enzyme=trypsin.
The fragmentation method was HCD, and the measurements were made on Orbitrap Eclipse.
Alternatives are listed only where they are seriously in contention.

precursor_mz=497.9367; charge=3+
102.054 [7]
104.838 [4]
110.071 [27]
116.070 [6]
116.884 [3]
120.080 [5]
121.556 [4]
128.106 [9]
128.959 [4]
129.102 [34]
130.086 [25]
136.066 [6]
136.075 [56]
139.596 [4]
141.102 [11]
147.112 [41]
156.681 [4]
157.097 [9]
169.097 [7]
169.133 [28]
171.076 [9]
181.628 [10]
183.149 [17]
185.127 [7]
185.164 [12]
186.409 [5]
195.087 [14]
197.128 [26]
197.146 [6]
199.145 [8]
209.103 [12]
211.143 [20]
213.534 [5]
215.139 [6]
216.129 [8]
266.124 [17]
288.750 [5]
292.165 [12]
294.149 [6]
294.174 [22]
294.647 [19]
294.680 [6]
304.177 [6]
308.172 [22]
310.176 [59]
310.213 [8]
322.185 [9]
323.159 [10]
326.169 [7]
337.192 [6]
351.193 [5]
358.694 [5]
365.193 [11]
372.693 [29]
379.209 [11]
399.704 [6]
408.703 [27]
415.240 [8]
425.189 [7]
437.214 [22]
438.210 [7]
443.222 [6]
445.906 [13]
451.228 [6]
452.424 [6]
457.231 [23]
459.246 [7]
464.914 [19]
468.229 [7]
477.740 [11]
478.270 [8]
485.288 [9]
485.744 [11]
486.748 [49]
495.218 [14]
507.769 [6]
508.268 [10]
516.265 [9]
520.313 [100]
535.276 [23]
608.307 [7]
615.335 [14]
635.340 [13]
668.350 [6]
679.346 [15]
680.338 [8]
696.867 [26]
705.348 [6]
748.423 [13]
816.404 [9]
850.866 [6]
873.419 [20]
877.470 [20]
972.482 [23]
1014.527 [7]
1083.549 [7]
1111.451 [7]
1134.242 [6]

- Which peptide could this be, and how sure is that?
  {"VGHALHELDPLYK": 0.99}

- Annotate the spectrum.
  102.054 [Imm-E] | 110.071 [Imm-H] | 129.102 [a2] | 130.086 [y1-NH3] | 136.075 [Imm-Y] | 147.112 [y1] | 157.097 [b2] | 183.149 [int(PL-CO)] | 185.127 [int(AL)] | 195.087 [int(GH)] | 209.103 [int(HA)] | 211.143 [int(PL)] | 266.124 [int(GHA)] | 292.165 [y2-H2O] | 308.172 [b6++] | 310.176 [y2] | 322.185 [int(HAL)] | 326.169 [int(LDP)] | 365.193 [b4] | 372.693 [b7++] | 379.209 [int(GHAL)] | 445.906 [y11+++] | 451.228 [int(ALHE)] | 459.246 [int(HALH)] | 464.914 [y12+++] | 477.740 [b9-H2O++] | 478.270 [b5] | 486.748 [b9++] | 495.218 [int(HELD)] | 507.769 [y8++] | 520.313 [y4] | 535.276 [b10++] | 615.335 [b6] | 635.340 [y5] | 668.350 [y11++] | 696.867 [y12++] | 748.423 [y6] | 877.470 [y7] | 972.482 [b9] | 1014.527 [y8]